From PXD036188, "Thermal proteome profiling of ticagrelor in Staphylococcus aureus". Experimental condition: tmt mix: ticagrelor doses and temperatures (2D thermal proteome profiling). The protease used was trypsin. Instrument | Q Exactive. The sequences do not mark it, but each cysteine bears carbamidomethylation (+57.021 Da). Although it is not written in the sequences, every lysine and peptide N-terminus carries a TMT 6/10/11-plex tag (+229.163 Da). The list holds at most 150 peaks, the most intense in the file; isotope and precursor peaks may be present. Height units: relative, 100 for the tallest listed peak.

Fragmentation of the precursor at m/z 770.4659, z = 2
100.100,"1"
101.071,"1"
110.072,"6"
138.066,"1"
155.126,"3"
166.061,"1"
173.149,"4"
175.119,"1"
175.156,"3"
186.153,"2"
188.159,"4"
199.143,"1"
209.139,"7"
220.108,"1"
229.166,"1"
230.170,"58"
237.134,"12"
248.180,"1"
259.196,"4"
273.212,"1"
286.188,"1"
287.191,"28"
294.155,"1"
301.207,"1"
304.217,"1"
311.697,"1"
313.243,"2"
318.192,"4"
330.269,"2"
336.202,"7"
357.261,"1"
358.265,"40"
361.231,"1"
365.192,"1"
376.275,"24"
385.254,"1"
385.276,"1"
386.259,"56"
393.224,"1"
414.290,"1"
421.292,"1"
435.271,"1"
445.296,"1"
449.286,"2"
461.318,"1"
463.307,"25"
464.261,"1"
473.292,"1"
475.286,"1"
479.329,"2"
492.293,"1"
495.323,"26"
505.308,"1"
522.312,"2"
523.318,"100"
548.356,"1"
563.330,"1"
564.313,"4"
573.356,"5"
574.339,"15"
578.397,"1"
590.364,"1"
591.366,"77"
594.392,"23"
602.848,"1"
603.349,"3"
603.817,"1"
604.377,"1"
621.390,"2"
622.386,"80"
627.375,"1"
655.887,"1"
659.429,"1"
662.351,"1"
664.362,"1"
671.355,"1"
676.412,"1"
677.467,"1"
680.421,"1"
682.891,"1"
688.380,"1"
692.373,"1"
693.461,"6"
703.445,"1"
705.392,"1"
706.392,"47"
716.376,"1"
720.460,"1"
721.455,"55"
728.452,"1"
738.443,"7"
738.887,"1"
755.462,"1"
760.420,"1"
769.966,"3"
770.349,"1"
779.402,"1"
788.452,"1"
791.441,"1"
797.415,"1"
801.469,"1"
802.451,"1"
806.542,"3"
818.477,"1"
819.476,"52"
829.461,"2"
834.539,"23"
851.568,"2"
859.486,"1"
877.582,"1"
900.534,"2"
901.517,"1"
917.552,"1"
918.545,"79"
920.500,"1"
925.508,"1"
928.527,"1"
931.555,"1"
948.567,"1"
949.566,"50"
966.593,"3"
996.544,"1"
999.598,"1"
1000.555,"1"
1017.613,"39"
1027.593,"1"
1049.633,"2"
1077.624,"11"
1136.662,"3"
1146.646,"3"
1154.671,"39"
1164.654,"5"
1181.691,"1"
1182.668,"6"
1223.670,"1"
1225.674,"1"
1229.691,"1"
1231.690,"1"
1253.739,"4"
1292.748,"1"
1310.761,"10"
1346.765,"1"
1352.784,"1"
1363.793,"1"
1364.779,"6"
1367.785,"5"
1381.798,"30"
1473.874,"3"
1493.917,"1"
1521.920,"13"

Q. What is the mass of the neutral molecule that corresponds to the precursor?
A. 1538.917 Da, from (m/z − 1.00728) × 2.

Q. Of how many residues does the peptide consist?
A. Peptide length = 10 residues.

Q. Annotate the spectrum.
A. imm(Q) (101.071), imm(H) (110.072), VV internal (199.143), VH-CO internal (209.139), cleaved tag (230.170), VH internal (237.134), a1 (259.196), b1 (287.191), VHV internal (336.202), a2 (358.265), b5++ (361.231), y1 (376.275), b2 (386.259), VHVV internal (435.271), y2-H2O (445.296), HVVI internal (449.286), y2 (463.307), b7++ (475.286), a3 (495.323), b3-H2O (505.308), b3 (523.318), y3-H2O (573.356), y3-NH3 (574.339), y3 (591.366), a4 (594.392), b4-H2O (604.377), b4 (622.386), y9++ (627.375), y4-H2O (688.380), a5 (693.461), b5-H2O (703.445), y4 (706.392), b5 (721.455), y5-H2O (801.469), y5-NH3 (802.451), a6 (806.542), y5 (819.476), b6 (834.539), y6-H2O (900.534), y6-NH3 (901.517), y6 (918.545), b7-H2O (931.555), b7 (949.566), y7-H2O (999.598), y7 (1017.613), a8 (1049.633), b8 (1077.624), y8-H2O (1136.662), b9-H2O (1146.646), y8 (1154.671), b9 (1164.654), y9 (1253.739)

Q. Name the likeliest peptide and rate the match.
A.
1. GVHVVIDQSK (99%)

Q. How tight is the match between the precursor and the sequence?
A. That is an error of -0.9 ppm, since the calculated m/z is 770.4666.